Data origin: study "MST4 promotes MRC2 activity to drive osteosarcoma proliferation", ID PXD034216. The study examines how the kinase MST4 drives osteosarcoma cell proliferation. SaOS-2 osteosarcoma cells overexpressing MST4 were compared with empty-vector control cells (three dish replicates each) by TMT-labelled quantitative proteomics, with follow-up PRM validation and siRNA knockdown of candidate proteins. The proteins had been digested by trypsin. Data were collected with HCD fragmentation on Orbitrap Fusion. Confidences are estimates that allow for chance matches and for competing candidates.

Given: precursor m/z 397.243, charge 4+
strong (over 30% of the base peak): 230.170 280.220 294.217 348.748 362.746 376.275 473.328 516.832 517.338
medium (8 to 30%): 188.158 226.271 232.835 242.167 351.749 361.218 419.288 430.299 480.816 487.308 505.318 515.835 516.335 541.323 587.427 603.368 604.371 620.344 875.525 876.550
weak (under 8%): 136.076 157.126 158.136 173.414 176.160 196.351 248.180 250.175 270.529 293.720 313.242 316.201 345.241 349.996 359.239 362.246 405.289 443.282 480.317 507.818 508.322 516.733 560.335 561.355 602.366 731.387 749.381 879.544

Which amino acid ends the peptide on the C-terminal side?
Lysine (K)

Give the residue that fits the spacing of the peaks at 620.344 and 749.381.
The two peaks differ by 129.037; this matches glutamate (E), residue mass 129.043.

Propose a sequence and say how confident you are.
  [TMT6plex]-K[TMT6plex]HIEDEK[TMT6plex] (secure, 99%)

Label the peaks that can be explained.
376.275 y1
505.318 y2
620.344 y3
749.381 y4
587.427 b1
294.217 b1++
362.746 b2++
242.167 b2+++
419.288 b3++
541.323 b5++
361.218 b5+++
487.308 y2-H2O
230.170 intact tag

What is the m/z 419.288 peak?
m/z 419.288 corresponds to b3++, i.e. the first 3 residues (KHI), charge 2+.

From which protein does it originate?
Branched-chain alpha-ketoacid dehydrogenase kinase (BCKDK, O14874), residues 178 to 184.

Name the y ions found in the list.
y1, y2, y3 and y4.

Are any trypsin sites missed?
Yes, 1; the enzyme did not cut after K1.